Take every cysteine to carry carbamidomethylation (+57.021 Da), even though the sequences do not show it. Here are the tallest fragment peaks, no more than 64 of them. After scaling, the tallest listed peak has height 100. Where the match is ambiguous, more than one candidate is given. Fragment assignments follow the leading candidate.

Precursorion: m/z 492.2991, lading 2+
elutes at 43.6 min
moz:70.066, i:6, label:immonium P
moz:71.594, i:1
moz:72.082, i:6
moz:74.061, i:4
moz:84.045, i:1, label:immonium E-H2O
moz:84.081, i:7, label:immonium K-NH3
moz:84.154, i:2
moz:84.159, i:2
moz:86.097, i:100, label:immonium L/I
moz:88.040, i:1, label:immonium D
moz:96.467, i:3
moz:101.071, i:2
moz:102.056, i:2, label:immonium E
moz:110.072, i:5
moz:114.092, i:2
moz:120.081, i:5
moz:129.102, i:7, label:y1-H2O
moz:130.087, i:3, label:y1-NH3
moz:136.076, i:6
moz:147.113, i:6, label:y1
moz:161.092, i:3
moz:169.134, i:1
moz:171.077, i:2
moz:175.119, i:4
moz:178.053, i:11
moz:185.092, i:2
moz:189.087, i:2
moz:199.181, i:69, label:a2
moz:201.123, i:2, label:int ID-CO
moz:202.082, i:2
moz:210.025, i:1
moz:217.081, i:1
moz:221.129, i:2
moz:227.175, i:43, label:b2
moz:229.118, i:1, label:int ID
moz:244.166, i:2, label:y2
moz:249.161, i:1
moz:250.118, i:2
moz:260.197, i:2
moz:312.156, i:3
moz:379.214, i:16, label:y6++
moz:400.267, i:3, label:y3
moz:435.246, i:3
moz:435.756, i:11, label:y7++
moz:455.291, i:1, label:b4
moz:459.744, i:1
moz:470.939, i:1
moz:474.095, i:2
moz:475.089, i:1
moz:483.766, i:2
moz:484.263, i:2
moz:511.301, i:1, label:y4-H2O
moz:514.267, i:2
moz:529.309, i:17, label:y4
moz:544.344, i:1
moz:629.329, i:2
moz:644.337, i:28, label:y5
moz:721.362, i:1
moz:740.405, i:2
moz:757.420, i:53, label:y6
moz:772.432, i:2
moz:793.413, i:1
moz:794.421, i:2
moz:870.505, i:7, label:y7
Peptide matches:
* LLIDERPK | very high, 99%
Mods: none; Formula: C44H78N12O13; Intensity explained: 79%; Bonds covered: 7 of 7; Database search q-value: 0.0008; Species: Pristionchus pacificus; Precursor neutral mass: 982.584 Da; Order not fixed by the main ion series: none

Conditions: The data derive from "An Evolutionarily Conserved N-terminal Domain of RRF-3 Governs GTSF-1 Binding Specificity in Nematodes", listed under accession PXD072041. Species listed for the study: Caenorhabditis briggsae and Pristionchus pacificus. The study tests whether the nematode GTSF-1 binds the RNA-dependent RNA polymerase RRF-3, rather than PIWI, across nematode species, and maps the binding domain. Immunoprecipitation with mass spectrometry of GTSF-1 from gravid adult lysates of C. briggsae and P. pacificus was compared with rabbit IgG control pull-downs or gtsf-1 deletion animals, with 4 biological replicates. Gravid adult lysate immunoprecipitation; short SDS-PAGE run, in-gel trypsin digestion, StageTip desalting; nano-LC C18 94 min gradient on Q Exactive Plus, top 10 data-dependent acquisition, label-free quantification with MaxQuant. Experimental condition: material: whole animals (gravid adults); genotype: wild type; treatment: IgG control (rabbit IgG); time: adult; extract: immunoprecipitation. enzyme=trypsin. MS2 spectra: HCD, acquired on Q Exactive Plus.